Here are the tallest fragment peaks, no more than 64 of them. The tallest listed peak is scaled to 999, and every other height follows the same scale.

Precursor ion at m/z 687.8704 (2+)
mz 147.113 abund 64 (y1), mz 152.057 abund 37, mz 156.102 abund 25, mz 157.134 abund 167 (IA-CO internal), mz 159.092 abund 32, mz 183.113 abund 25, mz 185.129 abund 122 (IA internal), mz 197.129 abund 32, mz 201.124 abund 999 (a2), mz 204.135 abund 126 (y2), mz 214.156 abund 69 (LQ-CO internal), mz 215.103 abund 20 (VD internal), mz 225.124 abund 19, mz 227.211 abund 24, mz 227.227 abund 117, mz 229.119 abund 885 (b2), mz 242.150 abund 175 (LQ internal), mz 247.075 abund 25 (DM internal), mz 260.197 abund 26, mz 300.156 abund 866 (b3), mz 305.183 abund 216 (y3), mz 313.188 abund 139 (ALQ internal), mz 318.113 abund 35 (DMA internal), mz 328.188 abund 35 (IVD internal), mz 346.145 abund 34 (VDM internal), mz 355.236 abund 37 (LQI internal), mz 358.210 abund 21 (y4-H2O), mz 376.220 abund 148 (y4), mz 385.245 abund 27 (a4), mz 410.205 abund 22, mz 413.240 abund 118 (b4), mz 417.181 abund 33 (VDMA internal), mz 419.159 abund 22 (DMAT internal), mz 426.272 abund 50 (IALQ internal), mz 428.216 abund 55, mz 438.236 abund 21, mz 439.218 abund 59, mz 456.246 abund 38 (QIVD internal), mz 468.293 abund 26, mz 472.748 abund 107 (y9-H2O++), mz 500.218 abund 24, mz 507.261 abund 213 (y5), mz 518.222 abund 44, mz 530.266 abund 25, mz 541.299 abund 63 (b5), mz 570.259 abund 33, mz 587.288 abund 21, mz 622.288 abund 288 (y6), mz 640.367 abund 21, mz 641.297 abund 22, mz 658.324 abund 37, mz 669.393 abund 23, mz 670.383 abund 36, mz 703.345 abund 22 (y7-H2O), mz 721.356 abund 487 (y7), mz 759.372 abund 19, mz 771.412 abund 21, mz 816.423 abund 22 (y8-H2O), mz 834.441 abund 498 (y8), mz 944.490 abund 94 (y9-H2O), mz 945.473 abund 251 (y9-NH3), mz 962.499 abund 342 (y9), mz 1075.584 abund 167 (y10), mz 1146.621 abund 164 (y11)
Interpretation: DIALQIVDMATGK, high, 99%
Elemental formula: C59H103N15O20S; Calculated monoisotopic mass: 1373.7225 Da; Explained intensity: 89%; Bond coverage: 11 of 12; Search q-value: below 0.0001; Source protein: D-3-phosphoglycerate dehydrogenase (phgdh, F1QEY8); Position in protein: 298-310; Taxon: Danio rerio; Precursor neutral mass: 1373.726 Da; Order taken from the database: D1-I2

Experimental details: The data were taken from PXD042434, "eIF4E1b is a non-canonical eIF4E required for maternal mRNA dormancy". Species sampled: Danio rerio. Digest: trypsin. Fragmentation | HCD.